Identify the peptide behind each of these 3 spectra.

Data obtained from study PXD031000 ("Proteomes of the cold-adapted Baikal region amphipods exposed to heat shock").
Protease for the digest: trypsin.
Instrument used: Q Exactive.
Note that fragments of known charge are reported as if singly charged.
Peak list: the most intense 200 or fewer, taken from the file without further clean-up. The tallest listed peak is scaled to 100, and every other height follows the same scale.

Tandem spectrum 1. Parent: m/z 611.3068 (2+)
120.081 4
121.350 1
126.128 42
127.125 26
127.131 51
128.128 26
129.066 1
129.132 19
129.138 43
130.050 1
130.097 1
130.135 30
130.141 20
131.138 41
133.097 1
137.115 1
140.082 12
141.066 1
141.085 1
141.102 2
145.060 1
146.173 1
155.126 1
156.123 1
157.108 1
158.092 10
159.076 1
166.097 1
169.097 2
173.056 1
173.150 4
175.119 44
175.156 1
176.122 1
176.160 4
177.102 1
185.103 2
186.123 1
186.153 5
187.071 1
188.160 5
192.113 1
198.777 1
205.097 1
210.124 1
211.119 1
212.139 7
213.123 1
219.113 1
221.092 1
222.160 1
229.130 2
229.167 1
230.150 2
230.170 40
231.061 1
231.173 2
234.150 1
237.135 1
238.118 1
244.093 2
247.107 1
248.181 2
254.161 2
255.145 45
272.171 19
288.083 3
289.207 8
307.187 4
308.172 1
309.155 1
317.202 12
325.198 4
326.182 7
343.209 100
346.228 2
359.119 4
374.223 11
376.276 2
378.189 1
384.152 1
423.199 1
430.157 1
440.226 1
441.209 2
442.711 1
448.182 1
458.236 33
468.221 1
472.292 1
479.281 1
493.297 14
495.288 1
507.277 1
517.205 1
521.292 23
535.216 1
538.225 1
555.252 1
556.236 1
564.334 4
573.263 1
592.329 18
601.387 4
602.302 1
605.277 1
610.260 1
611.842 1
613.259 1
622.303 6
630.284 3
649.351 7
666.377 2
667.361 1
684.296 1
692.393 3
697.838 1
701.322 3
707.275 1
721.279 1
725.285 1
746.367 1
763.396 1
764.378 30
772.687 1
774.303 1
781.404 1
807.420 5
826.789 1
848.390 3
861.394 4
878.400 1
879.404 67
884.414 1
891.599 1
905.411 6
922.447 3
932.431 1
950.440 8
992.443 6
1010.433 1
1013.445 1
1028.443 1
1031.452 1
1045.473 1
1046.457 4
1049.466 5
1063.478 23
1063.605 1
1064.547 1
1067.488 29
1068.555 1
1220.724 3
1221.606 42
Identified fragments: 120.08 immonium F; 126.13 tag reporter; 127.13 tag reporter; 127.13 tag reporter; 128.13 tag reporter; 129.07 int AG; 129.13 tag reporter; 129.14 tag reporter; 130.14 tag reporter; 130.14 tag reporter; 131.14 tag reporter; 141.10 int AP-CO; 145.06 int GD-CO; 157.11 y1-H2O+; 158.09 y1-NH3+; 159.08 int DA-CO; 169.10 int AP; 173.06 int GD; 175.12 y1+; 176.12 y1+ 13C; 177.10 int GF-CO; 187.07 int DA; 205.10 int GF; 219.11 int FA; 230.17 whole tag; 231.06 int DD; 231.17 whole tag 13C; 244.09 int AGD; 254.16 y2-H2O+; 255.15 y2-NH3+; 272.17 y2+; 288.08 int GDD; 289.21 a1+; 317.20 b1+; 325.20 y3-H2O+; 326.18 y3-NH3+; 343.21 y3+; 346.23 a2+; 359.12 int AGDD; 374.22 b2+; 440.23 y4-H2O+; 441.21 y4-NH3+; 458.24 y4+; 493.30 a3+; 521.29 b3+; 555.25 y5-H2O+; 556.24 y5-NH3+; 564.33 a4+; 573.26 y5+; 592.33 b4+; 602.30 precursor-H2O++; 613.26 y6-NH3+; 630.28 y6+; 649.35 b5+; 684.30 y7-NH3+; 701.32 y7+; 746.37 b6-H2O+; 764.38 b6+; 848.39 y8+; 861.39 b7-H2O+; 879.40 b7+; 905.41 y9+; 922.45 a8+; 932.43 b8-H2O+; 950.44 b8+; 1221.61 precursor+
Top hit: (+229.16)-SGFAGDDAPR, probability 0.99
Molecular formula: C49[13C]4H81N14[15N]O18
Calculated mass: 1220.5989 Da
Backbone bonds with an ion: 9 of 9
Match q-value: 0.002
Neutral mass: 1220.599 Da

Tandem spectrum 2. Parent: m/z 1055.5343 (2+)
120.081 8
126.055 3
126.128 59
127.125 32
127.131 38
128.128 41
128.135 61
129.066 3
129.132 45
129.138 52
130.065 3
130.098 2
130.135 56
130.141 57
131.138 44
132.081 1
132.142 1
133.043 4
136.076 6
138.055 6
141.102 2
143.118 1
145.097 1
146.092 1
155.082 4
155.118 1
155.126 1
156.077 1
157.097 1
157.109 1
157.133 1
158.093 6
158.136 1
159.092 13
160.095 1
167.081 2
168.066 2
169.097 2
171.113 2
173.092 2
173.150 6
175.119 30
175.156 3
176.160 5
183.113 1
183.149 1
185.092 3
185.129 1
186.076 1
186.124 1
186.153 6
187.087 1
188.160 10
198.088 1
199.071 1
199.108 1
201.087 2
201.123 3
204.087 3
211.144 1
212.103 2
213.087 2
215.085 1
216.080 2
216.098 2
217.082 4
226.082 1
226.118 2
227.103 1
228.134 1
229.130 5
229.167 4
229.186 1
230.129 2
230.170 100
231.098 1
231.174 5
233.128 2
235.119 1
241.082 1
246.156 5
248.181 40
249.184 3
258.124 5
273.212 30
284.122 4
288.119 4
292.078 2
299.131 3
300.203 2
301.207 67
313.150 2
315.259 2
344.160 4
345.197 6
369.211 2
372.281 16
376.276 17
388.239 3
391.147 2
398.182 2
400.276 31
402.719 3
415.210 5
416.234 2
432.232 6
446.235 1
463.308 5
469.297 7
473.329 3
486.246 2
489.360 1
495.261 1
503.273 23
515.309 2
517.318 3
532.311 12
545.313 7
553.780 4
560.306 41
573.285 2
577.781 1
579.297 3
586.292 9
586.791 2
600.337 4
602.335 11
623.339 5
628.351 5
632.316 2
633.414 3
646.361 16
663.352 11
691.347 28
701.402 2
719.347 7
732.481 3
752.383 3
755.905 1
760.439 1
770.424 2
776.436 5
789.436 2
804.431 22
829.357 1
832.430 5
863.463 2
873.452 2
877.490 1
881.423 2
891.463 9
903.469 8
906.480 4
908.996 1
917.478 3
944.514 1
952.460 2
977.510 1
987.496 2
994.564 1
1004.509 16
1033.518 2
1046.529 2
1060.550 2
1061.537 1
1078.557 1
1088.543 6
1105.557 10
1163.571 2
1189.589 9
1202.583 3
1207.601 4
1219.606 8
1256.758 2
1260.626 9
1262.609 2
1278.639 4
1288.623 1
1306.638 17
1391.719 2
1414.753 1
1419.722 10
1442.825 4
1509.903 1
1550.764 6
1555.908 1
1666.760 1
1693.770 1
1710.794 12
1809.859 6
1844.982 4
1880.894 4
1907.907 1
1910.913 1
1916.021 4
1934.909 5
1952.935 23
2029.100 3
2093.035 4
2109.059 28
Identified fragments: 126.13 tag reporter; 127.13 tag reporter; 127.13 tag reporter; 128.13 tag reporter; 128.14 tag reporter; 129.13 tag reporter; 129.14 tag reporter; 130.14 tag reporter; 130.14 tag reporter; 131.14 tag reporter; 132.14 tag reporter 13C; 133.04 immonium C(cam); 145.10 int TA-CO; 155.08 int TA-H2O; 157.11 y1-H2O+; 157.13 int AI-CO; 158.09 y1-NH3+; 159.09 immonium W; 160.10 immonium W 13C; 173.09 int TA; 175.12 y1+; 183.11 int LS-H2O; 185.13 int AI; 198.09 int NT-H2O; 201.09 int AE; 201.12 int LS; 216.10 int NT; 230.13 int AW-CO; 230.17 whole tag; 231.17 whole tag 13C; 258.12 int AW; 273.21 a1+; 292.08 int C(+57.02)M; 301.21 b1+; 372.28 a2+; 391.15 int VC(+57.02)M; 400.28 b2+; 532.31 a3+; 560.31 b3+; 663.35 a4+; 691.35 b4+; 719.35 y6+; 776.44 a5+; 804.43 b5+; 832.43 y7+; 863.46 a6+; 873.45 b6-H2O+; 891.46 b6+; 903.47 y8+; 987.50 b7-H2O+; 1004.51 y9+; 1046.53 precursor-H2O++; 1088.54 b8-H2O+; 1105.56 y10+; 1189.59 b9-H2O+; 1202.58 y11-NH3+; 1207.60 b9+; 1219.61 y11+; 1260.63 b10-H2O+; 1278.64 b10+; 1288.62 y12-H2O+; 1306.64 y12+; 1391.72 b11+; 1419.72 y13+; 1550.76 y14+; 1693.77 y15-NH3+; 1710.79 y15+; 1809.86 y16+
Top hit: (+229.16)-AVC(+57.02)MLSNTTAIAEAWSR, probability 0.99
Molecular formula: C87[13C]4H149N24[15N]O28S2
Calculated mass: 2109.0550 Da
Backbone bonds with an ion: 12 of 16
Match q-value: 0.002
Neutral mass: 2109.054 Da

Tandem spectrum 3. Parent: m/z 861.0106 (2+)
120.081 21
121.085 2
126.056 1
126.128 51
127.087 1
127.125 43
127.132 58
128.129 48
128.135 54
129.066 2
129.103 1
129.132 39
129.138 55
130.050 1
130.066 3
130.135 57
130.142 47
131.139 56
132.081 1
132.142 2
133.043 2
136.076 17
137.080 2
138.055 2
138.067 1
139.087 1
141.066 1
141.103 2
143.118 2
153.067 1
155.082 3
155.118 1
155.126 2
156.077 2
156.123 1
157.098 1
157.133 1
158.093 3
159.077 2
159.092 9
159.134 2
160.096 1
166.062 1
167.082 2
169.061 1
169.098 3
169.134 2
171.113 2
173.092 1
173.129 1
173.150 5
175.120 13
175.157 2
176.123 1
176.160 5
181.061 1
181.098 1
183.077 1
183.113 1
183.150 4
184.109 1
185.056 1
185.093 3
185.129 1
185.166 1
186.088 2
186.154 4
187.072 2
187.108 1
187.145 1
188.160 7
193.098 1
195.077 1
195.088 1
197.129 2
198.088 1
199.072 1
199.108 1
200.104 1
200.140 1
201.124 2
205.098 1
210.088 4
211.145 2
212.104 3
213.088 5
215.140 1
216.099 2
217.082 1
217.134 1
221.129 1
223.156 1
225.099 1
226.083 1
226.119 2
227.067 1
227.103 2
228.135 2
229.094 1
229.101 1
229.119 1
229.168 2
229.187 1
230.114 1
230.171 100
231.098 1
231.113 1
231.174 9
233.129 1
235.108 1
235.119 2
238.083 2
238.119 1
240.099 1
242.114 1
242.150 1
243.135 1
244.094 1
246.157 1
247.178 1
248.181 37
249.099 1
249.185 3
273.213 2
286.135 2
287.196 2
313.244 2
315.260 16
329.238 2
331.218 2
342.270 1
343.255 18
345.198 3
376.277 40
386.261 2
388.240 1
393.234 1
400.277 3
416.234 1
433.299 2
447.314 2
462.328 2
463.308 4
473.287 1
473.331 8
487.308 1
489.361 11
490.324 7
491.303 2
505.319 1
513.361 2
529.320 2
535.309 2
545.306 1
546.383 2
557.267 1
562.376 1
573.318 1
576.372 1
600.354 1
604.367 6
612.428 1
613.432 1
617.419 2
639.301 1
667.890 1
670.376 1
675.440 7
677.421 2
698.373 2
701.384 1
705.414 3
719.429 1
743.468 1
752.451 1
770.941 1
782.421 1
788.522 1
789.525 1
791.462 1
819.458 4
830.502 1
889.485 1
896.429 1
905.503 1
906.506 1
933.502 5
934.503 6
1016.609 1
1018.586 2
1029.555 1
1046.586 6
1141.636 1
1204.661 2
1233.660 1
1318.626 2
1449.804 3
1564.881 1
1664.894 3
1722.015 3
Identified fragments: 120.08 immonium F; 121.09 immonium F 13C; 126.13 tag reporter; 127.13 tag reporter; 127.13 tag reporter; 128.13 tag reporter; 128.14 tag reporter; 129.13 tag reporter; 129.14 tag reporter; 130.14 tag reporter; 130.14 tag reporter; 131.14 tag reporter; 132.14 tag reporter 13C; 159.09 immonium W; 160.10 immonium W 13C; 230.17 whole tag; 231.17 whole tag 13C; 315.26 a1+; 343.26 b1+; 376.28 y1+; 462.33 a2+; 489.36 y2+; 490.32 b2+; 576.37 a3+; 604.37 b3+; 675.44 y3+; 677.42 a4+; 705.41 b4+; 788.52 y4+; 791.46 a5+; 819.46 b5+; 905.50 a6+; 933.50 b6+; 934.50 b6+ 13C; 1016.61 y6+; 1018.59 a7+; 1029.56 b7-NH3+; 1046.59 b7+
Top hit: (+229.16)-IFNTNNLWIK(+229.16), probability 0.99
Molecular formula: C76[13C]8H131N17[15N]2O19
Calculated mass: 1720.0078 Da
Backbone bonds with an ion: 9 of 9
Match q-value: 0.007
Neutral mass: 1720.007 Da